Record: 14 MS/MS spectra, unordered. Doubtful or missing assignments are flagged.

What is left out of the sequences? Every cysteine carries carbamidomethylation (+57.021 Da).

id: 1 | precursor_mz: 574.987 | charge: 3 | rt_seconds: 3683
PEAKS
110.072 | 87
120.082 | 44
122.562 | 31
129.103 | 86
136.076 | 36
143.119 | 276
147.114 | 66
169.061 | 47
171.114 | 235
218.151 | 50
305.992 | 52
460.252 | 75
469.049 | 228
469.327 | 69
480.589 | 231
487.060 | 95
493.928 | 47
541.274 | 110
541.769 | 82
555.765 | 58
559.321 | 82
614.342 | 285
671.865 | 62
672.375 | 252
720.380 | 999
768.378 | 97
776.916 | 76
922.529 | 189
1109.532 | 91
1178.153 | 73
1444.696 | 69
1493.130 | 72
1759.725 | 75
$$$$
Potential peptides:
  GIIPN(deam)SFAHIFGHIAK [0.90]
Neutral mass: 1721.939 Da
Fragment ions:
ion	m/z
imm H	110.072
imm F	120.082
y1-18	129.103
a2	143.119
y1	147.114
b2	171.114
y2	218.151
y13^3+	480.589
y11^2+	614.342
y13^2+	720.380
y14^2+	776.916
y8	922.529

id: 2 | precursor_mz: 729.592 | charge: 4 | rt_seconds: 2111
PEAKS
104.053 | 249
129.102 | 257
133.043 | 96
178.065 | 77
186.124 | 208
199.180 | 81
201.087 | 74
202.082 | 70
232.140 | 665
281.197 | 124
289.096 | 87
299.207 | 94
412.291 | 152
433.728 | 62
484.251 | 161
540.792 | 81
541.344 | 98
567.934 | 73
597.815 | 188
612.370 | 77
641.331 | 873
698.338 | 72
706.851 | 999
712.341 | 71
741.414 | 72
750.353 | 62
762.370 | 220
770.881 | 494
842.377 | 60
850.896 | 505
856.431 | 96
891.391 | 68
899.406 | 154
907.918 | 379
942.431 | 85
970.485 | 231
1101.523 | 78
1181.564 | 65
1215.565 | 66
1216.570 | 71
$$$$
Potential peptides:
  GKLIEAEDNMNCQMSNITVTYRDGR [0.99]
Neutral mass: 2914.339 Da
Fragment ions:
ion	m/z
imm M	104.053
imm C(cam)	133.043
b2	186.124
internal EA	201.087
internal SN	202.082
y2	232.140
b3-18	281.197
internal CQ	289.096
b3	299.207
b4	412.291
y7^2+	433.728
y8^2+	484.251
y9^2+	540.792
y10^2+	597.815
b6	612.370
y11^2+	641.331
y12-17^2+	698.338
y12^2+	706.851
b7	741.414
y6-17	750.353
y13-17^2+	762.370
y13^2+	770.881
y14-17^2+	842.377
y14^2+	850.896
y15-17^2+	899.406
y15^2+	907.918
b9	970.485
b10	1101.523
b11	1215.565
b11 13C	1216.570

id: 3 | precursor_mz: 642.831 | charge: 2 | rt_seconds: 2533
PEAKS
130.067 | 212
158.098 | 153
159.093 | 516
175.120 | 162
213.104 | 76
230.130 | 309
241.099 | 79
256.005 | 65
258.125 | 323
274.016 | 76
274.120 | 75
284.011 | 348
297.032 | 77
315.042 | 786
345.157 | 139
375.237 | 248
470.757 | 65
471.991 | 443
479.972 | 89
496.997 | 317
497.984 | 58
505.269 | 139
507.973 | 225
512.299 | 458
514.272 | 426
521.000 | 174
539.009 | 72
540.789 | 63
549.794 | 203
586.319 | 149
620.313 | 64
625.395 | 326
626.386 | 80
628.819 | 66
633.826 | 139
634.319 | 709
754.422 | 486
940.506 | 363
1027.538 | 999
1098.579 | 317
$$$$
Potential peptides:
  WASWELHSLR [0.99]
Neutral mass: 1283.647 Da
Fragment ions:
ion	m/z
imm W	159.093
y1	175.120
a2	230.130
b2	258.125
internal SW	274.120
b3	345.157
y3	375.237
y7^2+	470.757
y8-18^2+	505.269
y4	512.299
y8^2+	514.272
y9-18^2+	540.789
y9^2+	549.794
precursor-18^2+	633.826
precursor-17^2+	634.319
y6	754.422
y7	940.506
y8	1027.538
y9	1098.579

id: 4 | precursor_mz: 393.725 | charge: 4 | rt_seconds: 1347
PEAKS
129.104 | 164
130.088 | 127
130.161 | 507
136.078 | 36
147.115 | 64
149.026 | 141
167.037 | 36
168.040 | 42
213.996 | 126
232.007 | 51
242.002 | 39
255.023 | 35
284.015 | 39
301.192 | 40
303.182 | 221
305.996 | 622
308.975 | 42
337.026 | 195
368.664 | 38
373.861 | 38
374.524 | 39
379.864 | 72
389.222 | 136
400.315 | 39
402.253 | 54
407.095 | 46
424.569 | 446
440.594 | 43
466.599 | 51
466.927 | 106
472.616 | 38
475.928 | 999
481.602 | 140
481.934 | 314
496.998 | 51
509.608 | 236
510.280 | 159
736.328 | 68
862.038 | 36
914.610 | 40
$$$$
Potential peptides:
  (ac)-SVAKLQDERTVRK [0.60]
Neutral mass: 1570.871 Da
Fragment ions:
ion	m/z
y1-17	130.088
y1	147.115
precursor-18^4+	389.222
b12^3+	475.928

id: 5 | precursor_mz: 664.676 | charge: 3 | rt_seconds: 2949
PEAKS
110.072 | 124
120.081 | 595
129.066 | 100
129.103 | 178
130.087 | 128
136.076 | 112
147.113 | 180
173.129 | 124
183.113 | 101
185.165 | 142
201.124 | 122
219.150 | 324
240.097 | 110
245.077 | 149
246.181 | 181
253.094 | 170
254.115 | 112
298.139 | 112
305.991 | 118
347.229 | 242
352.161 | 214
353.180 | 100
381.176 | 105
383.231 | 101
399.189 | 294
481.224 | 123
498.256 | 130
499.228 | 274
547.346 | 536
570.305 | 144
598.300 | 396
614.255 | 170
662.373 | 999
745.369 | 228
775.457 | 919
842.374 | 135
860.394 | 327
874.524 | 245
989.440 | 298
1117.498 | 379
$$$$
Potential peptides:
  FVDHVFDEQVIDSLTVK selected as M+1 [0.90]
Neutral mass: 1991.006 Da (M+1 peak)
Fragment ions:
ion	m/z
imm H	110.072
imm F	120.081
y1-18	129.103
y1-17	130.087
y1	147.113
internal SL-28	173.129
internal SL-18	183.113
internal SL	201.124
a2	219.150
internal DE	245.077
y2	246.181
internal DH	253.094
y3	347.229
internal VDH	352.161
b4-18	481.224
b4	499.228
y5	547.346
a5	570.305
b5	598.300
y6	662.373
b6	745.369
y7	775.457
b7	860.394
y8	874.524
b8	989.440
b9	1117.498

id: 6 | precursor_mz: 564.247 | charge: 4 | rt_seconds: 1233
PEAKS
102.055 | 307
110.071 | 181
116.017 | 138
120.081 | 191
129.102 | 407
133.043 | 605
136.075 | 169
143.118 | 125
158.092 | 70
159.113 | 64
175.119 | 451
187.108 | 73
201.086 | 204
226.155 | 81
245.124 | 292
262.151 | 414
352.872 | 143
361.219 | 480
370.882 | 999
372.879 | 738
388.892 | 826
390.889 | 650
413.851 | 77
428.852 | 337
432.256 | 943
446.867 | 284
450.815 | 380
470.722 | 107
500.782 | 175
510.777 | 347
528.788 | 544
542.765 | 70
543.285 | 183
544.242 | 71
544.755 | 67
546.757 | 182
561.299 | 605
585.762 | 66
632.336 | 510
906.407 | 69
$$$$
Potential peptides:
  PKHEFSVDM(ox)TCGGCAEAVSR [0.98]
Neutral mass: 2252.959 Da
Fragment ions:
ion	m/z
imm E	102.055
imm H	110.071
imm F	120.081
imm C(cam)	133.043
y1-17	158.092
y1	175.119
b2	226.155
y2-17	245.124
y2	262.151
y3	361.219
y4	432.256
y5-18	543.285
b9^2+	544.242
y5	561.299
b10-18^2+	585.762
y6	632.336
y9	906.407

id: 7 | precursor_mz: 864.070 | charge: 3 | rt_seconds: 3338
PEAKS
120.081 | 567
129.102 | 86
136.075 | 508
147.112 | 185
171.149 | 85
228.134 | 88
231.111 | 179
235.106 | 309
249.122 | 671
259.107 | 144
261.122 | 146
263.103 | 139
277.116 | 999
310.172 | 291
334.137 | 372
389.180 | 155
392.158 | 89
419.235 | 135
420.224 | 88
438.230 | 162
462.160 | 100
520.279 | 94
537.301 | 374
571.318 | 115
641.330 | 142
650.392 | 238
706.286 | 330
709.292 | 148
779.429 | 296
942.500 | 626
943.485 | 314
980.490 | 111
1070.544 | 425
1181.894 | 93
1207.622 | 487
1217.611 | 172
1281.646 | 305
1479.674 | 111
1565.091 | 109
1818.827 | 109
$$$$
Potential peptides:
  EFIPYMANEYNFQYELVQYK selected as M+1 [0.90]
Neutral mass: 2589.188 Da (M+1 peak)
Fragment ions:
ion	m/z
imm F	120.081
y1-18	129.102
imm Y	136.075
y1	147.112
internal VQ	228.134
a2	249.122
b2-18	259.107
internal PY	261.122
b2	277.116
y2	310.172
internal PYM	392.158
y3-18	420.224
y3	438.230
y4-17	520.279
y4	537.301
y5	650.392
internal PYMANE	706.286
y6	779.429
y7	942.500
y8	1070.544
y9	1217.611

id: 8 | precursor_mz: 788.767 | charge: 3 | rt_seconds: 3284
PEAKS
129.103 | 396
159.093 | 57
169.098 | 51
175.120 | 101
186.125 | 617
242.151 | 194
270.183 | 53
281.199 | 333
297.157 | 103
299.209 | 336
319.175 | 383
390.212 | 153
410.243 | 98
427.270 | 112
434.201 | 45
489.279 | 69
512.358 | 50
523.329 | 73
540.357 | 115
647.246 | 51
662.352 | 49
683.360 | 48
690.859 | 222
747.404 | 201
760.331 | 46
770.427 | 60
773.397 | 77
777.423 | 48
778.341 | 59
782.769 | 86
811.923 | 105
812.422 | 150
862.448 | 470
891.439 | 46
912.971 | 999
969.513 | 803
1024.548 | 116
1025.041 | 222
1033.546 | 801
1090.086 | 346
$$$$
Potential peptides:
  GKIQLTTELGFWTVSLRDGSR [0.99]
Neutral mass: 2363.279 Da
Fragment ions:
ion	m/z
imm W	159.093
b2-17	169.098
y1	175.120
b2	186.125
internal IQ	242.151
b3-18	281.199
b3	299.209
y3	319.175
b4-17	410.243
b4	427.270
y4	434.201
a5	512.358
b5-17	523.329
b5	540.357
y11^2+	662.352
y12^2+	690.859
y13^2+	747.404
y7-17	773.397
precursor-18^3+	782.769
y14^2+	811.923
y14^2+ 13C	812.422
y15^2+	862.448
y16^2+	912.971
y17^2+	969.513
y18^2+	1033.546
y19^2+	1090.086

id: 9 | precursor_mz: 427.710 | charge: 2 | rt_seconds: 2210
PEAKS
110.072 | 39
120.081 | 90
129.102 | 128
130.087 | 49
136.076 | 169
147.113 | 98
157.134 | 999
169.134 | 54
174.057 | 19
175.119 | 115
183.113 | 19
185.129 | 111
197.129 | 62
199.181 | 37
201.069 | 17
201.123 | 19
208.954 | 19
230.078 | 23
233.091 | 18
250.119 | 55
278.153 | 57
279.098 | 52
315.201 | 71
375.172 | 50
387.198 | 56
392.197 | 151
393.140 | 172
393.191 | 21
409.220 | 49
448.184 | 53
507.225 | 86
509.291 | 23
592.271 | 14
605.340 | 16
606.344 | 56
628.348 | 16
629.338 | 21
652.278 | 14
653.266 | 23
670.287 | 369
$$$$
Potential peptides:
  AIYN(deam)NMK [0.99]
Neutral mass: 853.405 Da
Fragment ions:
ion	m/z
y1-18	129.102
y1-17	130.087
imm Y	136.076
y1	147.113
a2	157.134
b2	185.129
internal N(deam)N	230.078
y2	278.153
internal YN(deam)	279.098
y3-17	375.172
y3	392.197
internal YN(deam)N	393.140
y4	507.225
y5-17	653.266
y5	670.287

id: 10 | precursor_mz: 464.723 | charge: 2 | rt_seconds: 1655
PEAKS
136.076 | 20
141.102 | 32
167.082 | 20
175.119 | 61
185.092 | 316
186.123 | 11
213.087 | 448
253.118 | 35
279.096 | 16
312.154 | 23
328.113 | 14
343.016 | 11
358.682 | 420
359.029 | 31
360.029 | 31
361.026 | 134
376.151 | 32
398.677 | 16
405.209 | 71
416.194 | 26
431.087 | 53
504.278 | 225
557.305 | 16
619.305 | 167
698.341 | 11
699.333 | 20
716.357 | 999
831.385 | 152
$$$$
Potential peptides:
  PDPDVTER [0.99]
Neutral mass: 927.431 Da
Fragment ions:
ion	m/z
y1	175.119
a2	185.092
b2	213.087
internal PDV	312.154
internal DPD	328.113
y6^2+	358.682
y3	405.209
y7^2+	416.194
y4	504.278
y5	619.305
y6-18	698.341
y6-17	699.333
y6	716.357
y7	831.385

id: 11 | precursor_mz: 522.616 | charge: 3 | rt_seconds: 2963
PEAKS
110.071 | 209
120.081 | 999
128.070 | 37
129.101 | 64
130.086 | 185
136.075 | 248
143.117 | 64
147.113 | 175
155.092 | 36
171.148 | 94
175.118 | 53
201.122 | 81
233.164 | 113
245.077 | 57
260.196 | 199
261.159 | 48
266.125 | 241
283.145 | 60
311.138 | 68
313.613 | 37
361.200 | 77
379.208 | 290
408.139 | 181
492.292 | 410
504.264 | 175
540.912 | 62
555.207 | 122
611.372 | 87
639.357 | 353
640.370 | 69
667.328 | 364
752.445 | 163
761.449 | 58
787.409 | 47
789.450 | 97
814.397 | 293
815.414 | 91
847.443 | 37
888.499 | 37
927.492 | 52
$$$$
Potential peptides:
  HQILFLFYEDIK [0.99]
Neutral mass: 1564.826 Da
Fragment ions:
ion	m/z
imm H	110.071
imm F	120.081
y1-18	129.101
y1-17	130.086
imm Y	136.075
y1	147.113
internal LF-28	233.164
internal ED	245.077
y2	260.196
internal LF	261.159
b2	266.125
internal FY-28	283.145
internal FY	311.138
b3-18	361.200
b3	379.208
internal YED	408.139
b4	492.292
y4	504.264
internal FYED	555.207
b5	639.357
y5	667.328
b6	752.445
y6	814.397

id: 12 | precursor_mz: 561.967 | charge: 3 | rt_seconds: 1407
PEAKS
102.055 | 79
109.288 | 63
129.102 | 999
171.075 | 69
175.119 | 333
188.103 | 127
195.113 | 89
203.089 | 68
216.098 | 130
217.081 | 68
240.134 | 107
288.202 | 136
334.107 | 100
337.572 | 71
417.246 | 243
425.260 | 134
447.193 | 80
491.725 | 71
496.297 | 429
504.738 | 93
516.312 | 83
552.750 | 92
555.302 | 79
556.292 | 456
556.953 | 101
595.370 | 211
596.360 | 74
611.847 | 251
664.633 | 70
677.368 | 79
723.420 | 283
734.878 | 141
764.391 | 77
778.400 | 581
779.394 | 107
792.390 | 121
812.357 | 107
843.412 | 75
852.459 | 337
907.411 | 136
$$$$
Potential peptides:
  KSDMLEKEQVAHIR [0.99]
Neutral mass: 1682.879 Da
Fragment ions:
ion	m/z
imm E	102.055
y1	175.119
y2	288.202
internal SDM	334.107
y3	425.260
y4	496.297
y9^2+	555.302
precursor-17^3+	556.292
y5	595.370
y10^2+	611.847
y11^2+	677.368
y6	723.420
y12^2+	734.878
y13^2+	778.400
y7	852.459

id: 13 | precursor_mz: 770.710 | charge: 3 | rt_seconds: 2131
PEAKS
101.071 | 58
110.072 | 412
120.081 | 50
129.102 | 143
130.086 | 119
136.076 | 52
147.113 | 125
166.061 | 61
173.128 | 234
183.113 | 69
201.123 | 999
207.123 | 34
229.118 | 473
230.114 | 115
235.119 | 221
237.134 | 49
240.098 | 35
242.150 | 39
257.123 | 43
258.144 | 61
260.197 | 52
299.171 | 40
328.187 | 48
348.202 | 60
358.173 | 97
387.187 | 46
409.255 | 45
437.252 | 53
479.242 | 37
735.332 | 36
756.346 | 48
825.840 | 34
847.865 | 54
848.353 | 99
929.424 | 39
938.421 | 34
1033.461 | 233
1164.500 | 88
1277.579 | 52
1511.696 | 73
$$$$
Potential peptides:
  DLVTQQ(deam)LPHLMPSNCGLEEK [0.40]
  DLVTQ(deam)QLPHLMPSNCGLEEK [0.35]
  DLVTQQLPHLMPSNCGLEEK selected as M+1 [0.15]
Neutral mass: 2309.108 Da
Fragment ions under the best match:
ion	m/z
imm Q	101.071
imm H	110.072
y1-18	129.102
y1-17	130.086
y1	147.113
a2	201.123
internal PH-28	207.123
b2	229.118
internal TQ	230.114
internal PH	235.119
y2-18	258.144
b3	328.187
internal LPH	348.202
y3-18	387.187
internal PHLM	479.242
y6	735.332
y13^2+	756.346
y9	1033.461
y10	1164.500
y11	1277.579
y13	1511.696

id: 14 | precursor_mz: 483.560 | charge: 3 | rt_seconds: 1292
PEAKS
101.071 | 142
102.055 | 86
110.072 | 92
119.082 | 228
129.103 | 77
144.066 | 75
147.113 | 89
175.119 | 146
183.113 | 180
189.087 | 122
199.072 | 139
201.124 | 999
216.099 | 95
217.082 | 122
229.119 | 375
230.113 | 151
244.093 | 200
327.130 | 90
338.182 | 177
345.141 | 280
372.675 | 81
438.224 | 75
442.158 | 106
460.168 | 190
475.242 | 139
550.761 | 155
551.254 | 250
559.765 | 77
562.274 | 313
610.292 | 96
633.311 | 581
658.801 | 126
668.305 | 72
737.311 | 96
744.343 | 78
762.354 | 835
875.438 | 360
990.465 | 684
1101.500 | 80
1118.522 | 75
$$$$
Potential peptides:
  IDTQDIEASHYR selected as M+1 [0.80]
  IDTQ(deam)DIEASHYR [0.05]
Deamidation and a 13C precursor both add about 1 Da.
Neutral mass: 1447.658 Da (M+1 peak)
Fragment ions under the best match:
ion	m/z
imm Q	101.071
imm E	102.055
imm H	110.072
y1	175.119
internal DT-28	189.087
internal DT-18	199.072
a2	201.124
internal QD-28	216.099
internal DT	217.082
b2	229.119
internal TQ	230.113
internal QD	244.093
internal DTQ-18	327.130
y2	338.182
internal DTQ	345.141
y6-18^2+	372.675
y7^2+	438.224
internal DTQD	460.168
y3	475.242
y9-18^2+	550.761
y9-17^2+	551.254
y9^2+	559.765
y4	562.274
y10^2+	610.292
y5	633.311
y11-18^2+	658.801
y6-18	744.343
y6	762.354
y7	875.438
y8	990.465
y9-17	1101.500
y9	1118.522

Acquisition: The sample analysed here came from Homo sapiens. Digestion was done with trypsin. The experiment used HCD for fragmentation.